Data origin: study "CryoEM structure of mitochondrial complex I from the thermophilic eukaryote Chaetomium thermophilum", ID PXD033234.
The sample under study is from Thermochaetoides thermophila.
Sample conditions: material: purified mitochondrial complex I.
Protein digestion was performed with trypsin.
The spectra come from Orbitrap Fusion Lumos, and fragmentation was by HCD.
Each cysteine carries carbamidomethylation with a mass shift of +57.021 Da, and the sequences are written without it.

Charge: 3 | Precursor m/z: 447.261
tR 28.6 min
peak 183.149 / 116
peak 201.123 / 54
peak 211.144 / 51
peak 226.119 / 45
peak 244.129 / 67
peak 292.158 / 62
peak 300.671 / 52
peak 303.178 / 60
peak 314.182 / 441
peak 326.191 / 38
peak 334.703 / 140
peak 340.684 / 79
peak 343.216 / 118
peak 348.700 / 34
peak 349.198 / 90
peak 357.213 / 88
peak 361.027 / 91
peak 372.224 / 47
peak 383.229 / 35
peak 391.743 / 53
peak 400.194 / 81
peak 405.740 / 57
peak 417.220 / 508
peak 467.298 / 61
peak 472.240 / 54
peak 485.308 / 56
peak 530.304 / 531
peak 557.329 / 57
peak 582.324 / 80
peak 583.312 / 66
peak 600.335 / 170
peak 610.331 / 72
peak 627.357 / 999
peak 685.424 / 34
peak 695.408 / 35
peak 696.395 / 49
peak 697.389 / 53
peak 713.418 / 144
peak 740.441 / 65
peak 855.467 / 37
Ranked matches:
* KDKIDLPLNQR (very high, 99%)
Mods: none; Chemical formula: C58H102N18O18; Share of listed intensity explained: 84%; Backbone bonds with an ion: 8 of 10; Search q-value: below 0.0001; From protein: Gamma-butyrobetaine hydroxylase-like protein (CTHT_0019990, G0S378); Observed mass: 1338.761 Da; Stretches of unproven order: K1-D2, Q10-R11
Ion assignments: 183.149 int LP-CO, 211.144 int LP, 226.119 b2-H2O, 244.129 b2, 292.158 b5-NH3²⁺, 300.671 b5²⁺, 303.178 y2, 314.182 y5²⁺, 348.700 b6-NH3²⁺, 357.213 b6²⁺, 372.224 b3, 400.194 y3-NH3, 405.740 b7²⁺, 417.220 y3, 467.298 b4-H2O, 472.240 int DKID, 485.308 b4, 530.304 y4, 582.324 b5-H2O, 583.312 b5-NH3, 600.335 b5, 610.331 y5-NH3, 627.357 y5, 685.424 a6, 695.408 b6-H2O, 696.395 b6-NH3, 713.418 b6, 740.441 y6, 855.467 y7